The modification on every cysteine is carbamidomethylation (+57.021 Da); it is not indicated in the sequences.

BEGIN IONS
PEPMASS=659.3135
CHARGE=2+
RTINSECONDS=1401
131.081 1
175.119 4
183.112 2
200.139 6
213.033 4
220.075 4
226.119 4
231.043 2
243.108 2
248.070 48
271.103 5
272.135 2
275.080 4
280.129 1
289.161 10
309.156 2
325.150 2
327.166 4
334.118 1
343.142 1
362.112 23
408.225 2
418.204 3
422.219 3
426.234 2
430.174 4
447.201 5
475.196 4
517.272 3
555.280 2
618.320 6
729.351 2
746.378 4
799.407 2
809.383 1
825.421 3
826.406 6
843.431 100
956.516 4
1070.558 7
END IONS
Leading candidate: SCNIPQTVENR
Confidence: 99%
Formula: C52H88N18O20S
Monoisotopic mass: 1316.6143 Da
Explained intensity: 88%
Measured neutral mass: 1316.612 Da
Ions assigned:
175.119,y1
220.075,a2
226.119,int(PQ)
248.070,b2
272.135,y2-NH3
275.080,int(CN)
289.161,y2
309.156,int(PQT-H2O)
327.166,int(PQT)
334.118,a3
362.112,b3
418.204,y3
422.219,y7(2+)
426.234,int(PQTV)
447.201,a4
475.196,b4
517.272,y4
555.280,int(PQTVE)
618.320,y5
729.351,y6-NH3
746.378,y6
825.421,y7-H2O
826.406,y7-NH3
843.431,y7
956.516,y8
1070.558,y9

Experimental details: The sample: run type: standard. Fragmentation mode: HCD. Material: synthetic peptides.